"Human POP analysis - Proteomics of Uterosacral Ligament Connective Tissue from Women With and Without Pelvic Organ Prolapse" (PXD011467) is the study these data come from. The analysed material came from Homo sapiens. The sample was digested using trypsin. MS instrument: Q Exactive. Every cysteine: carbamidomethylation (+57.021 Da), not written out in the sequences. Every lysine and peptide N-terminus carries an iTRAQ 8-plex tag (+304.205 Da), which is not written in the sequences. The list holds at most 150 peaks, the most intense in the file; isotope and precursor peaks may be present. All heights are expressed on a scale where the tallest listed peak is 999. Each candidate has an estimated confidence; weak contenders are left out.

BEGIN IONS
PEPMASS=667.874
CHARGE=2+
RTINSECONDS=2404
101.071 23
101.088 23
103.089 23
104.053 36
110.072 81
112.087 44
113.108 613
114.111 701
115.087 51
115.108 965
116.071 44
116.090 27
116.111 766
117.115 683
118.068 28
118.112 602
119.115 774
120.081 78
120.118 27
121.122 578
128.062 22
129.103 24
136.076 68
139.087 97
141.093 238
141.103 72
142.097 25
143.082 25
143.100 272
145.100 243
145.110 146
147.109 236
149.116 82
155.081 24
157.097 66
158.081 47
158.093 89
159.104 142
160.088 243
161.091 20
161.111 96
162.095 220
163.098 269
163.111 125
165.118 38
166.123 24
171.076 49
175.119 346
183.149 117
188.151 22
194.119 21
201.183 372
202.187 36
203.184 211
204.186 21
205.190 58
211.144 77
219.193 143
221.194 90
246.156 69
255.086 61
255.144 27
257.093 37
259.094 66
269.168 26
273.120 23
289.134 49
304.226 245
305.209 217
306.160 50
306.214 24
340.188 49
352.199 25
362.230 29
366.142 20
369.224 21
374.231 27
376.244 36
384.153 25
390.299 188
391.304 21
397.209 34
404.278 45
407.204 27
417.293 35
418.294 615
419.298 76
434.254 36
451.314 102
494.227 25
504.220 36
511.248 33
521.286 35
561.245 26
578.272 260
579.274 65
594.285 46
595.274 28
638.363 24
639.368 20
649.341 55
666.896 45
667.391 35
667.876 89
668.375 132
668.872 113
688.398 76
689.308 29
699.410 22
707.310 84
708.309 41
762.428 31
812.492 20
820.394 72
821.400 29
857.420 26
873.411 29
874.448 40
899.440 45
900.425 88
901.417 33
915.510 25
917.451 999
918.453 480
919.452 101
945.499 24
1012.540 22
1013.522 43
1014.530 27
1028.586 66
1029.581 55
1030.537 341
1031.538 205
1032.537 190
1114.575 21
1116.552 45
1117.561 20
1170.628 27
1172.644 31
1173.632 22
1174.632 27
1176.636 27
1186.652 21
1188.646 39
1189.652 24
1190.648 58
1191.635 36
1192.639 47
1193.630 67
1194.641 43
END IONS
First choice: LPLEGNTMR (confidence 0.99)
Modified residues: only the fixed ones
Formula: C50[13C]7H99N16[15N]O17S
Calculated mass: 1333.7331 Da
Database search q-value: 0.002
Protein's organism: Homo sapiens
Neutral mass: 1333.733 Da
Peak annotations: imm. M (104.053), imm. R-17 (112.087), tag reporter (113.108), tag reporter (114.111), tag reporter (115.108), tag reporter (116.111), tag reporter (117.115), tag reporter (118.112), tag reporter (119.115), tag reporter (120.118), tag reporter (121.122), y1-17 (158.093), y1 (175.119), internal GNT (273.120), y2-17 (289.134), y2 (306.160), internal PLE (340.188), a1 (390.299), a1 isotope (391.304), internal PLEG (397.209), y3 (407.204), b1 (418.294), b1 isotope (419.298), y4-17 (504.220), internal PLEGN (511.248), y5-17 (561.245), y5 (578.272), y5 isotope (579.274), parent^2+ (667.876), parent^2+ isotope (668.375), parent^2+ 2nd isotope (668.872), y6-18 (689.308), y6 (707.310), y6 isotope (708.309), y7 (820.394), y7 isotope (821.400), y8-18 (899.440), y8-17 (900.425), y8 (917.451), y8 isotope (918.453), y8 2nd isotope (919.452), b7-17 (1012.540)